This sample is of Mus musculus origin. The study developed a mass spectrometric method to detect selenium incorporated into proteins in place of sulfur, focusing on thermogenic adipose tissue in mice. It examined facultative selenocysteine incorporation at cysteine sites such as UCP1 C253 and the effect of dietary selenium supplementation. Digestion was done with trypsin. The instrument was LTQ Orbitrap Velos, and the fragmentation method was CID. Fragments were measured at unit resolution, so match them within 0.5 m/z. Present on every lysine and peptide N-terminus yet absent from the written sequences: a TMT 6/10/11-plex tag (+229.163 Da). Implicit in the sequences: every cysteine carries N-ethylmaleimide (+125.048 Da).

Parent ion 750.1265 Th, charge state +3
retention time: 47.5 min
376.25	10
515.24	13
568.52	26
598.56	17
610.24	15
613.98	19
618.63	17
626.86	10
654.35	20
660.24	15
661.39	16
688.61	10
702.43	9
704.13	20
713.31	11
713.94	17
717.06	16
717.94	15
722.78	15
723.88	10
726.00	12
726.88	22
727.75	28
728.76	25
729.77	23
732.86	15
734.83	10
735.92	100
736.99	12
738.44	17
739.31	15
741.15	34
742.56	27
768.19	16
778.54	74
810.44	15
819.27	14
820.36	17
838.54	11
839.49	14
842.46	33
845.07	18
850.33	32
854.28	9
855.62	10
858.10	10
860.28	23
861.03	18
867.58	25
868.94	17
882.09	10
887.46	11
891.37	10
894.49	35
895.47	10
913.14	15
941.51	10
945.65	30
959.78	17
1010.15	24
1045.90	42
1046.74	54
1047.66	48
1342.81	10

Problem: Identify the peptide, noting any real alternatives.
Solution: EGVVVEVATKPAAYK (prob. 99%)

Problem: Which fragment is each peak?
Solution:
376.25	y1+
515.24	b3+
568.52	y6++
610.24	y3+ or y7-H2O++
654.35	y8++
704.13	y9++
713.31	b5+
735.92	b10++
778.54	y5+
820.36	b12++
842.46	b6+
855.62	b13++
867.58	y12++
941.51	b7+
945.65	y14++

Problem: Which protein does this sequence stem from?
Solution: Protein capicua homolog (Cic, Q924A2), residues 281 to 295.

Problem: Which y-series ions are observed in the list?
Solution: y1, y5, y6, y8, y9, y12 and y14.

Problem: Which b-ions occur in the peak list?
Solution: b3, b5, b6, b7, b10, b12 and b13.